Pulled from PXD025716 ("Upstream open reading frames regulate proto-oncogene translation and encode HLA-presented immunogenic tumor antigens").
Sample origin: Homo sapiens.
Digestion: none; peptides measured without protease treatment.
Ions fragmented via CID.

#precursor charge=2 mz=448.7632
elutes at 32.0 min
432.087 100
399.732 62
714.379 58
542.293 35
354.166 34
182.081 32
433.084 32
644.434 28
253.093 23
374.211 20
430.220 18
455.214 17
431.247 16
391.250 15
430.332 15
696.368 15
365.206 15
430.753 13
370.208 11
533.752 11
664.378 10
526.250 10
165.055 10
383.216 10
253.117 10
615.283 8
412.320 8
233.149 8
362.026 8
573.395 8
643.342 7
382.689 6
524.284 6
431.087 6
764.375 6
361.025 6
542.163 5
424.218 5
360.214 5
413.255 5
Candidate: DHAKVLTL (99%)
Modifications: none; Calculated mass: 895.5127 Da; Error: -1.0 ppm; Bonds covered: 5 of 7; Source protein: Eukaryotic translation initiation factor 5 (EIF5, P55010); Location: 221-228; Protein's organism: Homo sapiens; Measured neutral mass: 895.512 Da; Residues the ladder does not order: K4-L6
Interpreted peaks:
- 233.149: y2
- 573.395: y5
- 644.434: y6
- 391.250: y7^2
- 253.093: b2
- 664.378: b6
- 383.216: b7^2
- 374.211: b7-H2O^2
Looks chimeric with: LAGQATTAY, charge 2, m/z 448.23; its peaks: y1 182.081, y2 253.117, y3 354.166, b4 370.208, y4 455.214, y5 526.250, b6 542.293, b7 643.342, b8 714.379